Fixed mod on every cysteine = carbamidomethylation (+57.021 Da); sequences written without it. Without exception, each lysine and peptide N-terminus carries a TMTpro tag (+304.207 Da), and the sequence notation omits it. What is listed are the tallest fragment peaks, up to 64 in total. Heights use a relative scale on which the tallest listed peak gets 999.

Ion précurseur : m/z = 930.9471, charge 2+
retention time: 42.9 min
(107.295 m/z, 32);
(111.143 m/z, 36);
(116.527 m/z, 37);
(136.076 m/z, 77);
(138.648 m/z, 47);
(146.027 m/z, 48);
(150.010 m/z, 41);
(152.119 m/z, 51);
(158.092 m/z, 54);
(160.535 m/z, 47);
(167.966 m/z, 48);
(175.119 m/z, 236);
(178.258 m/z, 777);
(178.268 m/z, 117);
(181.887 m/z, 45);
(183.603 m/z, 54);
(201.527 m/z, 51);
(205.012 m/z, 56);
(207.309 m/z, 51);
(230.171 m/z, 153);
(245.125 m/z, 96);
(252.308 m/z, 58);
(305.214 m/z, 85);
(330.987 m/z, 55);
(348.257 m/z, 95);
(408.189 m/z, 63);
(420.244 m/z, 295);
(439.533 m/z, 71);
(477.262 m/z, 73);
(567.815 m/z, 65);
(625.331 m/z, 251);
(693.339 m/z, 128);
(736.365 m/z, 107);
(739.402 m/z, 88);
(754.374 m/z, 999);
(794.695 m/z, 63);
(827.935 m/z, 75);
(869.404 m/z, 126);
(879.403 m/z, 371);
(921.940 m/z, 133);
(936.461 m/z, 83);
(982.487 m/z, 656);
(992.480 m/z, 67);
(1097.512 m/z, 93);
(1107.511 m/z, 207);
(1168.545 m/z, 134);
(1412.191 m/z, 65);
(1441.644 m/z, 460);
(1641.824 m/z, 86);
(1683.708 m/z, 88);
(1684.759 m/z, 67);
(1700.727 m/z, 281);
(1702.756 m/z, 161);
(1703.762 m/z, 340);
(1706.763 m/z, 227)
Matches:
  N[+0.9840]GSEADIDESLYSR (confidence 99%)
Chemical formula: C71[13C]7H122N18[15N]2O32; Theoretical neutral mass: 1859.8710 Da; Error: +4.7 ppm; Share of listed intensity explained: 56%; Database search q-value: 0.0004; Protein's organism: Mus musculus; Observed mass: 1859.880 Da
Explained peaks:
(107.295 m/z, 32) = unknown;
(111.143 m/z, 36) = unknown;
(116.527 m/z, 37) = unknown;
(136.076 m/z, 77) = immonium Y;
(138.648 m/z, 47) = unknown;
(146.027 m/z, 48) = unknown;
(150.010 m/z, 41) = unknown;
(152.119 m/z, 51) = unknown;
(158.092 m/z, 54) = y1-NH3;
(160.535 m/z, 47) = unknown;
(167.966 m/z, 48) = unknown;
(175.119 m/z, 236) = y1;
(178.258 m/z, 777) = unknown;
(178.268 m/z, 117) = unknown;
(181.887 m/z, 45) = unknown;
(183.603 m/z, 54) = unknown;
(201.527 m/z, 51) = unknown;
(205.012 m/z, 56) = unknown;
(207.309 m/z, 51) = unknown;
(230.171 m/z, 153) = unknown;
(245.125 m/z, 96) = y2-NH3;
(252.308 m/z, 58) = unknown;
(305.214 m/z, 85) = whole tag;
(330.987 m/z, 55) = unknown;
(348.257 m/z, 95) = unknown;
(408.189 m/z, 63) = y3-NH3;
(420.244 m/z, 295) = b1;
(439.533 m/z, 71) = unknown;
(477.262 m/z, 73) = b2;
(567.815 m/z, 65) = unknown;
(625.331 m/z, 251) = y5;
(693.339 m/z, 128) = b4;
(736.365 m/z, 107) = y6-H2O;
(739.402 m/z, 88) = unknown;
(754.374 m/z, 999) = y6;
(794.695 m/z, 63) = unknown;
(827.935 m/z, 75) = unknown;
(869.404 m/z, 126) = y7;
(879.403 m/z, 371) = b6;
(921.940 m/z, 133) = precursor-H2O++;
(936.461 m/z, 83) = unknown;
(982.487 m/z, 656) = y8;
(992.480 m/z, 67) = b7;
(1097.512 m/z, 93) = y9;
(1107.511 m/z, 207) = b8;
(1168.545 m/z, 134) = y10;
(1412.191 m/z, 65) = unknown;
(1441.644 m/z, 460) = y13;
(1641.824 m/z, 86) = unknown;
(1683.708 m/z, 88) = unknown;
(1684.759 m/z, 67) = unknown;
(1700.727 m/z, 281) = unknown;
(1702.756 m/z, 161) = unknown;
(1703.762 m/z, 340) = unknown;
(1706.763 m/z, 227) = unknown

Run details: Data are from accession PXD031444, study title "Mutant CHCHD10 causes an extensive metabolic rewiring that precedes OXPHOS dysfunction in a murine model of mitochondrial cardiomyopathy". Material from Mus musculus was analysed. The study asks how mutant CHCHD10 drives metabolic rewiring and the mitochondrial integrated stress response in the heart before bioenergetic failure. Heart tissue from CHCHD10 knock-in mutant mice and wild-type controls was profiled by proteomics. Sample conditions: material: heart. The proteins had been digested by trypsin. Spectra were recorded on Orbitrap Fusion Lumos using HCD fragmentation.